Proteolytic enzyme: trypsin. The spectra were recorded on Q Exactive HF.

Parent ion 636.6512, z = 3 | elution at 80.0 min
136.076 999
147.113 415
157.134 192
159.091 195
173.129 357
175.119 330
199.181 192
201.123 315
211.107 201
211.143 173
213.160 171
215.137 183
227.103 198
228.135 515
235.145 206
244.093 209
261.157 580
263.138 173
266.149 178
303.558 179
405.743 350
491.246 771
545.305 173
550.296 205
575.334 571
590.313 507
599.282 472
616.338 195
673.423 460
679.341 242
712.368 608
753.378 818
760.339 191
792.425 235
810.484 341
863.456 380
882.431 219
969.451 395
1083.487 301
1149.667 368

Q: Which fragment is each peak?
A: 147.113 -> y1+, 261.157 -> y2+, 491.246 -> y4+, 590.313 -> y5+, 753.378 -> y6+, 882.431 -> y7+, 969.451 -> y8+, 1083.487 -> y9+, 599.282 -> b5+, 712.368 -> b6+, 266.149 -> b3-H2O+, 173.129 -> internal VT-CO, 201.123 -> internal VT, 228.135 -> internal LN, 235.145 -> internal YV-CO, 244.093 -> internal EN, 263.138 -> internal YV, 136.076 -> immonium Y, 159.091 -> immonium W

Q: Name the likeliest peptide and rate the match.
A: PSVWELLNSEYVTENK
Assignment confidence: confident, 99%